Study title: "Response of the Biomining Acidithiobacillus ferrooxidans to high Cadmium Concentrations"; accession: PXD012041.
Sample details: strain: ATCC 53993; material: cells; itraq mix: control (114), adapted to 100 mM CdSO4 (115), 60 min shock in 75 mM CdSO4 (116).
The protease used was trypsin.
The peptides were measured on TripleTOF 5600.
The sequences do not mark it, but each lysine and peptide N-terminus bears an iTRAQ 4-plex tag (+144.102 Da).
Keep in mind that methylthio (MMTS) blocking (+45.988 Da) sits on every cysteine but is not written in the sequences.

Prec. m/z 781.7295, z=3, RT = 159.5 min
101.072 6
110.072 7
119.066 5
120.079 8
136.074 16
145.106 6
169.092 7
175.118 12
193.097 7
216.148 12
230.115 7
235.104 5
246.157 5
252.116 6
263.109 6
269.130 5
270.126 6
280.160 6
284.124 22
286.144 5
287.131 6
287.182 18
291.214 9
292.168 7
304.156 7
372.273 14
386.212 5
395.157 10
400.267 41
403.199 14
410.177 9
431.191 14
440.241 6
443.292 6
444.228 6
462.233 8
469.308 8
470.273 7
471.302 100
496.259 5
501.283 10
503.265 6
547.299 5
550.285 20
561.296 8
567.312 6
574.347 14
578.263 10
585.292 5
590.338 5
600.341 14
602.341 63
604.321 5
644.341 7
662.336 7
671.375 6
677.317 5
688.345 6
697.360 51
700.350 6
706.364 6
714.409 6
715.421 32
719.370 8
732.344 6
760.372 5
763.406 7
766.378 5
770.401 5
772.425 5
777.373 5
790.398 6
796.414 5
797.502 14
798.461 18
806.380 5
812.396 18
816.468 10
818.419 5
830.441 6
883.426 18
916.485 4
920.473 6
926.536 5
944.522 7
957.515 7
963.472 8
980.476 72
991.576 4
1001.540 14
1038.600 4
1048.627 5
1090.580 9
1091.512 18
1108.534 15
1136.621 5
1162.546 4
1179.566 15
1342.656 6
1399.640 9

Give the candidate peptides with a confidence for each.
AALAMLTQGYAQPADFFVER, 0.99

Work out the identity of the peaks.
120.079,F immonium
136.074,Y immonium
175.118,y1
216.148,b1
284.124,internal PAD
286.144,y2-H2O
287.131,y2-NH3
287.182,b2
304.156,y2
372.273,a3
400.267,b3
431.191,internal PADF
471.302,b4
550.285,y4
574.347,a5
602.341,b5
697.360,y5
715.421,b6
798.461,b7-H2O
806.380,y14-NH3(2+)
812.396,y6
816.468,b7
883.426,y7
926.536,b8-H2O
944.522,b8
963.472,y8-NH3
980.476,y8
1001.540,b9
1091.512,y9-NH3
1108.534,y9
1162.546,y10-NH3
1179.566,y10
1342.656,y11
1399.640,y12

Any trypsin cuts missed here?
No.